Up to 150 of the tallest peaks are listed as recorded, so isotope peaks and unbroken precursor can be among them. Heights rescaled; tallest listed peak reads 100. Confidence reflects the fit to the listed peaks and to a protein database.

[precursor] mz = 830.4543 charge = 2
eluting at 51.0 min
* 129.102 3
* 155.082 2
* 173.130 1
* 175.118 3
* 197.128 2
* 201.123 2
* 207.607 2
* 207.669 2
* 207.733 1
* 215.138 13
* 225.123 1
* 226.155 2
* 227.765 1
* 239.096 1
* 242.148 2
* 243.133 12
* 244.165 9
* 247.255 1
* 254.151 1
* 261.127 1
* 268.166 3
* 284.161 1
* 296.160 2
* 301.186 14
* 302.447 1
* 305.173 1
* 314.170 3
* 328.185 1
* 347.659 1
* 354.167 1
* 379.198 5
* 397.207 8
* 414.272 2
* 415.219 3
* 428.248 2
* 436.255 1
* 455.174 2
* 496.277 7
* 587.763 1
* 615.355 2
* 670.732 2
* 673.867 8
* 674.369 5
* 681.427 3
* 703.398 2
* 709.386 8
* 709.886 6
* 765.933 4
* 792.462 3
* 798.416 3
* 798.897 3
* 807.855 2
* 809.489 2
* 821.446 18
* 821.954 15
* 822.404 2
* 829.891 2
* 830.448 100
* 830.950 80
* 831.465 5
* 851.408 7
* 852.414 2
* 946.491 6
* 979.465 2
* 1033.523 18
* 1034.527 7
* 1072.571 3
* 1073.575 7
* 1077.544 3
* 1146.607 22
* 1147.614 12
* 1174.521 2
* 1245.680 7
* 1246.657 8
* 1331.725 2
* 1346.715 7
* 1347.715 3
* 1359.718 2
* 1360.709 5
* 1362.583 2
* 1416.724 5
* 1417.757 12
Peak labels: [(129.102, "y1-H2O"), (155.082, "PG internal"), (173.130, "TV-CO internal"), (201.123, "TV internal"), (215.138, "a2"), (225.123, "b2-H2O"), (226.155, "y2-H2O"), (243.133, "b2"), (244.165, "y2"), (268.166, "PGL internal"), (284.161, "y3-NH3"), (296.160, "b3-H2O"), (301.186, "y3"), (314.170, "b3"), (397.207, "b4-H2O"), (414.272, "y4"), (415.219, "b4"), (496.277, "b5-H2O"), (673.867, "y13²⁺"), (674.369, "y13²⁺ isotope"), (681.427, "y7"), (709.386, "y14²⁺"), (709.886, "y14²⁺ isotope"), (765.933, "y15²⁺"), (792.462, "y8-NH3"), (809.489, "y8"), (821.446, "prec-H2O²⁺"), (821.954, "prec-H2O²⁺ isotope"), (830.448, "prec²⁺"), (830.950, "prec²⁺ isotope"), (851.408, "b8"), (852.414, "b8 isotope"), (946.491, "y9"), (979.465, "b9"), (1033.523, "y10"), (1034.527, "y10 isotope"), (1146.607, "y11"), (1147.614, "y11 isotope"), (1245.680, "y12"), (1346.715, "y13"), (1347.715, "y13 isotope"), (1359.718, "b13"), (1416.724, "b14"), (1417.757, "y14")]
Best hit: ELATVLSDQPGLLGPK plus a sodium ion in place of a proton (+21.982 Da), site not determined [strong]
Protein match: Nck-associated protein 1 (Nckap1, P28660)

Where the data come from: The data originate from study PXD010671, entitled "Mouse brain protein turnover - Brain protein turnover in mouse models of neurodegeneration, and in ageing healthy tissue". Biological source: Mus musculus. The study combines metabolic labelling of live mice with heavy lysine (K6) and proteomic profiling to measure protein turnover and abundance in brain and spinal cord. Mouse models of neurodegeneration (TgCRND8, App NL-F knockin, SOD1-G93A) at presymptomatic and symptomatic ages are compared with age-matched wild-type mice, and ageing wild-type mice are also compared. Sample details: medium: heavy lysine (13C6-lysine) diet. Proteolysis was carried out with trypsin. MS instrument: Q Exactive | fragmentation: HCD.